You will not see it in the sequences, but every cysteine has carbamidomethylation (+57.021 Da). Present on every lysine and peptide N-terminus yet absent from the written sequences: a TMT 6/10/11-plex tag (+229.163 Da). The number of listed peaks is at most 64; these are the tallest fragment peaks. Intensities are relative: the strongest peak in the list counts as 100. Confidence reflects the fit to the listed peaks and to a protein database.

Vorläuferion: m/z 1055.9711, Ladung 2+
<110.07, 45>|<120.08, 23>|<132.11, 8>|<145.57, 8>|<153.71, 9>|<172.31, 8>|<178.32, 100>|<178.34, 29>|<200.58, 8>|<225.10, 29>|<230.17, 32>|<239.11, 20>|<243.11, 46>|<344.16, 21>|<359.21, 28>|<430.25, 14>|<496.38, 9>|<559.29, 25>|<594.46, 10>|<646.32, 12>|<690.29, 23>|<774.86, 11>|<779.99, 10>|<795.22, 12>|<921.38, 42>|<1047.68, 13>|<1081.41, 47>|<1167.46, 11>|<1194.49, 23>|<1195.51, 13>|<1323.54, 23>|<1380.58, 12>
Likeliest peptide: EAESCDCLQGFQLTHS [very high, 99%]
Formula: C84[13C]4H136N23[15N]O32S2
Precursor error: -1.0 ppm
Intensity explained: 56%
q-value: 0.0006
Measured neutral mass: 2109.928 Da
Residues the ladder does not order: C5-D6, Q9-L13, H15-S16
Peak labels: 110.07 H immonium, 120.08 F immonium, 225.10 y2-H2O, 230.17 cleaved tag, 239.11 internal TH, 243.11 y2, 344.16 y3, 359.21 b1, 430.25 b2, 559.29 b3, 646.32 b4, 921.38 b6, 1081.41 b7, 1194.49 b8

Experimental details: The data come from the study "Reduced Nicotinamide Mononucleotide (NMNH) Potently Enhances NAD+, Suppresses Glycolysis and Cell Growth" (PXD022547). The specimen is from Homo sapiens. For digestion, trypsin was used. MS2 spectra: HCD, acquired on Orbitrap Fusion Lumos.